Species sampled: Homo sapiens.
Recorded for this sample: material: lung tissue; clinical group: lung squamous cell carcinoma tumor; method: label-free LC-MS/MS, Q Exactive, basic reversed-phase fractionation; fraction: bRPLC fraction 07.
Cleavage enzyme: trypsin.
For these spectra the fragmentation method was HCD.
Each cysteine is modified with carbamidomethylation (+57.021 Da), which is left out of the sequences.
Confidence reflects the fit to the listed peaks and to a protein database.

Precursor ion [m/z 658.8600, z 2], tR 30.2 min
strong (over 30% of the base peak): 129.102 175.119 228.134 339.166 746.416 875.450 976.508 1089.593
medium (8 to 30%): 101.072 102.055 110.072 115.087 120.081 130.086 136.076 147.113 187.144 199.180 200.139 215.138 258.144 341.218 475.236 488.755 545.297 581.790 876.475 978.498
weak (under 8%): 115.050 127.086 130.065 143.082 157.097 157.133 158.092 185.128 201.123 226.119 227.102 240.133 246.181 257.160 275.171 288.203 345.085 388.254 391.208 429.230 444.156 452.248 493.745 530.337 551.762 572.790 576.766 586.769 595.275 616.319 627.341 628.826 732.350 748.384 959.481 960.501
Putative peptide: (carb)-AILTESENKLR (0.99)
Elemental formula: C55H97N17O20; Theoretical neutral mass: 1315.7096 Da; Share of listed intensity explained: 48%; Taxon: Homo sapiens; Order taken from the database: S6-E7, N8-K9
Identified fragments: 102.055 E immonium; 115.050 b1; 158.092 y1-NH3; 175.119 y1; 187.144 int(LT-CO); 200.139 a2; 215.138 int(LT); 228.134 b2; 288.203 y2; 341.218 b3; 429.230 y7-H2O^2; 488.755 y8^2; 530.337 y4; 545.297 y9^2; 746.416 y6; 875.450 y7; 959.481 y8-NH3; 976.508 y8; 1089.593 y9